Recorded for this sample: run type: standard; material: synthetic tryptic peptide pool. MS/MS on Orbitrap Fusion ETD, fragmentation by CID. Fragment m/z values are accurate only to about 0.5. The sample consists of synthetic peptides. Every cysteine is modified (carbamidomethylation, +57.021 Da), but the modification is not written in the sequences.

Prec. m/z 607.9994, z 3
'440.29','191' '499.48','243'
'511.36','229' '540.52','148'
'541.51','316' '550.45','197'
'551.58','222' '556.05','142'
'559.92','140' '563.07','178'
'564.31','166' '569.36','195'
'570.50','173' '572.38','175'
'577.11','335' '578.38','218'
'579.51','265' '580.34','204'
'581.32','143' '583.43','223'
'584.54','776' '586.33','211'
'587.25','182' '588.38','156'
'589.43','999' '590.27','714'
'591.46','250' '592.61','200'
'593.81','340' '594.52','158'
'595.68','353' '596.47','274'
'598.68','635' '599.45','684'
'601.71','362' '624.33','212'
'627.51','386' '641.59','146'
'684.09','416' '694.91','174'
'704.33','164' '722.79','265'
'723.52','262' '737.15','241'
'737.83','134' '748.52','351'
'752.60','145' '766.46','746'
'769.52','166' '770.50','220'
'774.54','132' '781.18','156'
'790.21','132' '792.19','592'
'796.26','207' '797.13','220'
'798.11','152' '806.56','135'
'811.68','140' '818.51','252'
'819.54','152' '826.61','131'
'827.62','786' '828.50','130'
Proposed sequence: PAASEITGLSTAVLAAHGR
Confidence: secure, 99%
Modifications: none | Elemental formula: C78H132N24O26 | Precursor error: +1.0 ppm | Share of listed intensity explained: 23% | Precursor neutral mass: 1820.976 Da | Specificity: one end was not made by the enzyme
Assigned peaks: 440.29 -> y4; 511.36 -> y5; 624.33 -> y6; 723.52 -> y7; 577.11 -> y12^2; 627.51 -> y13^2; 684.09 -> y14^2; 748.52 -> y15^2; 792.19 -> y16^2; 827.62 -> y17^2; 569.36 -> b6; 550.45 -> b12^2